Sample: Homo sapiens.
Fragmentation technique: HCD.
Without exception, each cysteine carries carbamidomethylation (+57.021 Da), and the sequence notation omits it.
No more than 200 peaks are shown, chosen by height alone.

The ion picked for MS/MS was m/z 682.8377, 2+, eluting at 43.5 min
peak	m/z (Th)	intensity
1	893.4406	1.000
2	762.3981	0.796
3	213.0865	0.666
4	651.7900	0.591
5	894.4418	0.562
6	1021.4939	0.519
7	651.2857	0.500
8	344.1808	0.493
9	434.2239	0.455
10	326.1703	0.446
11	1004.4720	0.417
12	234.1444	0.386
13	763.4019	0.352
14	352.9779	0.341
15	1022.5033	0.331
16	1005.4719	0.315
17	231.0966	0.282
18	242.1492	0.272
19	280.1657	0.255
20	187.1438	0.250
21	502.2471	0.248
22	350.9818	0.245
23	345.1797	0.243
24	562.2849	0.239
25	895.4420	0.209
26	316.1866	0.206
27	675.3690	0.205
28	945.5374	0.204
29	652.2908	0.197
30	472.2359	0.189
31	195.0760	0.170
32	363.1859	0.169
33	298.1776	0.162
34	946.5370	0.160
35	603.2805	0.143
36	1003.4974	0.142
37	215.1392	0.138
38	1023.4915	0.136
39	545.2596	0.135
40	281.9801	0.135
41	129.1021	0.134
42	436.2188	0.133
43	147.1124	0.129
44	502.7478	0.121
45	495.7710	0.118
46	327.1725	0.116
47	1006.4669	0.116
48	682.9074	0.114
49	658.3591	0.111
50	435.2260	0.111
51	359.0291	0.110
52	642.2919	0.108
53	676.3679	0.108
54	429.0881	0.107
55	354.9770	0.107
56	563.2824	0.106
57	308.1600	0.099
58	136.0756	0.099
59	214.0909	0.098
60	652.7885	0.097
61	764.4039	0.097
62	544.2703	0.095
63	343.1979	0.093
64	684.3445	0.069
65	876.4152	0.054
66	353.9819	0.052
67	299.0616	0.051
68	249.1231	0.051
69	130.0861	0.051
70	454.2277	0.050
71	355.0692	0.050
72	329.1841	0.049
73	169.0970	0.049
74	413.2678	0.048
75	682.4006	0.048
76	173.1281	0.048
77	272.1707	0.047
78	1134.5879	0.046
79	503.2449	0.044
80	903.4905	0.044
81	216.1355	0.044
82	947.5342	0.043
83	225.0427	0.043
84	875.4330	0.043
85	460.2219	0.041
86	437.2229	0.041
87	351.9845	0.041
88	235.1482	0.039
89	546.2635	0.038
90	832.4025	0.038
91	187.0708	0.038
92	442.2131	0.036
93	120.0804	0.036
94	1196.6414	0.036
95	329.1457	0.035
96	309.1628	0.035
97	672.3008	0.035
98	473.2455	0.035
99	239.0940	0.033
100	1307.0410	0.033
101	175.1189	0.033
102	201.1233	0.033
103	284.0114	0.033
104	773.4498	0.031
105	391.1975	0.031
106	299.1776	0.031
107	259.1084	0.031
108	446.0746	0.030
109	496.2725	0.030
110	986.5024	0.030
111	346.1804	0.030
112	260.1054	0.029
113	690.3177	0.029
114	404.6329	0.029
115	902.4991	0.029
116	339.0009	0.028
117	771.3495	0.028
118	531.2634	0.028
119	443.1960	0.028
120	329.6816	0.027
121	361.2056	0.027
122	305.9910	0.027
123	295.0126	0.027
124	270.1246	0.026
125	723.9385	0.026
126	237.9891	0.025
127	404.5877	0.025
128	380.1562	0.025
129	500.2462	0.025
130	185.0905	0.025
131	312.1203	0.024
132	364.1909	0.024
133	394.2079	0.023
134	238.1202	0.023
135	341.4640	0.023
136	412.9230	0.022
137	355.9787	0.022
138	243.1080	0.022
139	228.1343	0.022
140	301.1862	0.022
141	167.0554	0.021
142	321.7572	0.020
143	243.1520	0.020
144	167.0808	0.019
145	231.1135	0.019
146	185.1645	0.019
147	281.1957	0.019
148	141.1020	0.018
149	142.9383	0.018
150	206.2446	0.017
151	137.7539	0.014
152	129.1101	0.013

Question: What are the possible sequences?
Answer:
#1 (ac)-STLQMSLQAESK, 0.99

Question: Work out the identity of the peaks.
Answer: y8 893.44, y7 762.40, b2-H2O 213.09, y8 isotope 894.44, y9 1021.49, b3 344.18, y4 434.22, b3-H2O 326.17, y9-NH3 1004.47, y2 234.14, y7 isotope 763.40, y9 isotope 1022.50, y9-NH3 isotope 1005.47, b2 231.10, internal LQ 242.15, internal TL-CO 187.14, y9-H2O 2+ 502.25, y3-H2O 345.18, y5 562.28, y8 2nd isotope 895.44, a3 316.19, y6 675.37, b4 472.24, y3 363.19, b5 603.28, y9-H2O 1003.50, internal TL 215.14, y5-NH3 545.26, y1-H2O 129.10, y1 147.11, y9-H2O 2+ isotope 502.75, b3-H2O isotope 327.17, y9-NH3 2nd isotope 1006.47, y4 isotope 435.23, y6 isotope 676.37, b2-H2O isotope 214.09, y7 2nd isotope 764.40, y5-H2O 544.27, internal TLQ 343.20, y8-NH3 876.42, y1-NH3 130.09, b4-H2O 454.23, y6-H2O 2+ 329.18, internal SL-CO 173.13, y10 1134.59, y9-H2O 2+ 2nd isotope 503.24, y2-H2O 216.14, y8-H2O 875.43, internal LQMS 460.22, y2 isotope 235.15, y5-NH3 isotope 546.26, internal QAE 329.15, b6-H2O 672.30, internal SL 201.12, y3-H2O isotope 346.18, internal QM 260.11, b6 690.32, y3 isotope 364.19, internal LQ isotope 243.15

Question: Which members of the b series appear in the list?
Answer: b2, b3, b4, b5 and b6.

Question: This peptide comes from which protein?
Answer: C-type lectin domain family 14 member A (CLEC14A, Q86T13), residues 356 to 367.

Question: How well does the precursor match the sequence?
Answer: -3.3 ppm, based on a calculated m/z of 682.8399.

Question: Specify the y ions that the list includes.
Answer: y1, y2, y3, y4, y5, y6, y7, y8, y9 and y10.